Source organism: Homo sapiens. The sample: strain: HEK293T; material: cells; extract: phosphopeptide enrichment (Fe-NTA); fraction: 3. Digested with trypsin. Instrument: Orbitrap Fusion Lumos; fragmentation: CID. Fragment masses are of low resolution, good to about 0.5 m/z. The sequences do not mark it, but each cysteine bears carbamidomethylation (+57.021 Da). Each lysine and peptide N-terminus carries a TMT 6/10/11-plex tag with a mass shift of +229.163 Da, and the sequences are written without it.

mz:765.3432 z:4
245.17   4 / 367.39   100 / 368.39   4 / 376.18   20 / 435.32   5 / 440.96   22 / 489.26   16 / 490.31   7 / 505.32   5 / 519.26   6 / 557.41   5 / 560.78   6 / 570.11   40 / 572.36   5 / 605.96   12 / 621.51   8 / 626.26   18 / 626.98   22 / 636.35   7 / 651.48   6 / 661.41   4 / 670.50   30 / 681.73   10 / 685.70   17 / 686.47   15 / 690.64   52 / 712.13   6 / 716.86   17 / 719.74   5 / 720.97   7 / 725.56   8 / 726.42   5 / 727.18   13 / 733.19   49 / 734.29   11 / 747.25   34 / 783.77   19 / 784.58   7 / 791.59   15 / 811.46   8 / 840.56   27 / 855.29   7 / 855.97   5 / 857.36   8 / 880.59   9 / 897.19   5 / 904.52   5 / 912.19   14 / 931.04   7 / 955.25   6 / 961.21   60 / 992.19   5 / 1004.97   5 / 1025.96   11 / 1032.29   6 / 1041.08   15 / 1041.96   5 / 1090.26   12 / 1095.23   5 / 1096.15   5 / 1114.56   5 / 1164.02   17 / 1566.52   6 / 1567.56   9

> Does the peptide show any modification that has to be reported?
Yes, as follows: phosphorylation on S3, phosphorylation on S6 and oxidation on M18.

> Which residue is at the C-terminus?
K (lysine).

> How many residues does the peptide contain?
20 residues long.

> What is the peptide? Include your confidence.
  ELS(ph)EES(ph)EDEELQLEEFPM(ox)LK (near certain)

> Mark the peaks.
y4++ 367.39
b13++ 961.21
y9++ 690.64
y4 733.19
y7++ 570.11
y10++ 747.25
b4-H3PO4 or b9-H3PO4++ 670.50
b11++ 840.56
y5++ 440.96
y1 376.18
b10++ 783.77
y8++ 626.26
y2 489.26
b15-H3PO4++ 1041.08
b11-H3PO4++ 791.59
b13-H3PO4++ 912.19
b15++ 1090.26
b8-H3PO4++ 605.96
y4 13C 734.29
y5 880.59
y11++ 811.46
b12-H3PO4++ 855.29
y3 636.35
y2 13C 490.31
b10 1566.52
y15-H3PO4++ 1032.29
b16-H3PO4++ 1114.56
y6++ 505.32
b5 897.19
b12++ 904.52
b7-H3PO4 1095.23
y2++ 245.17